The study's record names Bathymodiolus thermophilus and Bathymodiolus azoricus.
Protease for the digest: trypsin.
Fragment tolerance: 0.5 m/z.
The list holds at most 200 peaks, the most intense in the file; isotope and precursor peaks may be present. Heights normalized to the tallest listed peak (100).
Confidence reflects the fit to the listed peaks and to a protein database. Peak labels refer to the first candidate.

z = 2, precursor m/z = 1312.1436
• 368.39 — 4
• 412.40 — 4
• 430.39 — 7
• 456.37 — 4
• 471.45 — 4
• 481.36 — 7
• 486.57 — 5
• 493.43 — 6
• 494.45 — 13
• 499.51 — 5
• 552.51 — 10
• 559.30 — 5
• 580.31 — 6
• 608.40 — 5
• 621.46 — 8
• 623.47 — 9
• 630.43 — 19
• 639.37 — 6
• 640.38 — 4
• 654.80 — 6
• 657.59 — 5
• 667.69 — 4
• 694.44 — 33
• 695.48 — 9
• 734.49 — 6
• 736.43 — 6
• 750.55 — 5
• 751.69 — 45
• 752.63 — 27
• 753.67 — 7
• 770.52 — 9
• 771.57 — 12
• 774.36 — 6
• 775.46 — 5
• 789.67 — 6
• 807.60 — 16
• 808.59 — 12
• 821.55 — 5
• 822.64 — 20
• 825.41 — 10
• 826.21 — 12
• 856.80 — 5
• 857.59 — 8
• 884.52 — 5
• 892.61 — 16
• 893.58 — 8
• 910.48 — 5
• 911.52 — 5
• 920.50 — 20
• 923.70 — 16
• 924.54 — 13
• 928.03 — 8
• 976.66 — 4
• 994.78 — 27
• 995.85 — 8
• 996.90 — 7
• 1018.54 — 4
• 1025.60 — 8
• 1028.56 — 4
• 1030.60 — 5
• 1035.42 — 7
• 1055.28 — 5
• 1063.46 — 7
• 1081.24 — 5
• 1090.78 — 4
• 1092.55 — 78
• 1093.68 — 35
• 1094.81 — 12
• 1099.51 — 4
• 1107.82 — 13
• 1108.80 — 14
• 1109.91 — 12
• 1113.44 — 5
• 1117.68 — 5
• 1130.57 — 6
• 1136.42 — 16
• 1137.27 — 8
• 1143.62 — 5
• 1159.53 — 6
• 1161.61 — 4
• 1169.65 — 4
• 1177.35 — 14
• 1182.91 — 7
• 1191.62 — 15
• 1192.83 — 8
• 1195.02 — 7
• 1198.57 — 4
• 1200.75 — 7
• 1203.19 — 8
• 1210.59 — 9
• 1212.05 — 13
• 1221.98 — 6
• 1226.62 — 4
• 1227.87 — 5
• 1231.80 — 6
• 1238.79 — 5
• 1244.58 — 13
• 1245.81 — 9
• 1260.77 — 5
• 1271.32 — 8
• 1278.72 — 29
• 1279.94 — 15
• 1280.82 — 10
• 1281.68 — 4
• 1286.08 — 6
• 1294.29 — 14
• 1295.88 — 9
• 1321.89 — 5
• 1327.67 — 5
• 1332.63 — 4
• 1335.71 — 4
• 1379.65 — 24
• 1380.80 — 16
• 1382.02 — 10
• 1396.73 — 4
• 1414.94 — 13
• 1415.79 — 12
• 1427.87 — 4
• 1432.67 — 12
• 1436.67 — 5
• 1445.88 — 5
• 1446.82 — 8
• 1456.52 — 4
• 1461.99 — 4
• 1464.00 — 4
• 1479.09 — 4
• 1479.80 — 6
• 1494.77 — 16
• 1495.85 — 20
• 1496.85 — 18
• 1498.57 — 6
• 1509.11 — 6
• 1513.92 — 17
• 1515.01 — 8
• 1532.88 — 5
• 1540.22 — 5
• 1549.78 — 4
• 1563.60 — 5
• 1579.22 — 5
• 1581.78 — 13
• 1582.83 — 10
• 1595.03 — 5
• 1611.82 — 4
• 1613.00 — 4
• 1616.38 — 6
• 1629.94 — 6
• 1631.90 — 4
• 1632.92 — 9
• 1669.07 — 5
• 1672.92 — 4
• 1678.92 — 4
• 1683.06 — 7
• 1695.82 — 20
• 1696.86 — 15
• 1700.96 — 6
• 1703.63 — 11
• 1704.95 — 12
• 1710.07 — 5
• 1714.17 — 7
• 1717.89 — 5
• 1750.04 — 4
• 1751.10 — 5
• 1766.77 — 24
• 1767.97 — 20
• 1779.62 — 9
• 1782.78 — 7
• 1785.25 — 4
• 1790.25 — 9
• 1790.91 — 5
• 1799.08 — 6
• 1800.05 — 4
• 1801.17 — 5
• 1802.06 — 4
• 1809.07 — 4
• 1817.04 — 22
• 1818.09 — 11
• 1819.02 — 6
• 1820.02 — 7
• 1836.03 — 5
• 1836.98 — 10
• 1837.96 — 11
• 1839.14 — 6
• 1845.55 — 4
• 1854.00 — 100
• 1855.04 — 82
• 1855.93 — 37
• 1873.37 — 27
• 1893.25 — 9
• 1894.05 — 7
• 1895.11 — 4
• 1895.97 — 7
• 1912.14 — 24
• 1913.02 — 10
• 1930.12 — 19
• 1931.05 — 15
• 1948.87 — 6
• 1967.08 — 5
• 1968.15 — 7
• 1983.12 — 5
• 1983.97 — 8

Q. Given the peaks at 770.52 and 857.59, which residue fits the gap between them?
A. The interval measures 87.07 and matches serine (S), residue mass 87.03.

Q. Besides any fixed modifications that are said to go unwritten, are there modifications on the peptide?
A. Yes, record oxidation on M24.

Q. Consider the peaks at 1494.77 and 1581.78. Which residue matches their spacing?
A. Spacing 87.01 -> serine (S), residue mass 87.03.

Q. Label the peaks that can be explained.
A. y4 = 494.45, y5 = 623.47, y6 = 694.44, y7 = 807.60, y8 = 920.50, y9 = 1035.42, y10 = 1092.55, y11 = 1191.62, y12 = 1278.72, y13 = 1379.65, y14 = 1494.77, y15 = 1581.78, y16 = 1695.82, y17 = 1766.77, y18 = 1854.00, y19 = 1967.08, y24++ = 1212.05, b8 = 770.52, b9 = 857.59, b13 = 1244.58, b15 = 1432.67, b19 = 1817.04, b20 = 1930.12, y9-NH3 = 1018.54, y18-NH3 = 1836.98, b5-H2O = 481.36, b7-H2O = 639.37, b10-H2O = 910.48, b10-NH3 = 911.52, b11-NH3 = 1025.60, b13-H2O = 1226.62, b14-H2O = 1327.67, b16-H2O = 1513.92, b20-H2O = 1912.14, b21-H2O = 1983.12, b21-NH3 = 1983.97, a5 = 471.45, y6 isotope = 695.48, y10 isotope = 1093.68, y13 isotope = 1380.80, b16-H2O isotope = 1515.01, y15 isotope = 1582.83, y16 isotope = 1696.86, y17 isotope = 1767.97, b19 isotope = 1818.09, y18-NH3 isotope = 1837.96, y18 isotope = 1855.04, b20 isotope = 1931.05

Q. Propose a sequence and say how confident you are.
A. SIAQVGTISANSDTSVGDIIAEAM(+15.99)EK (confident, 99%)

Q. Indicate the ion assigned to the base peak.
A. The identity of the m/z 1854.00 peak is y18: the last 18 residues (SANSDTSVGDIIAEAMEK), charge 1+.

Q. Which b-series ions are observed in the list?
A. b8, b9, b13, b15, b19 and b20.

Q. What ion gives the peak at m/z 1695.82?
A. It is y16 at m/z 1695.82: the last 16 residues (NSDTSVGDIIAEAMEK), charge 1+.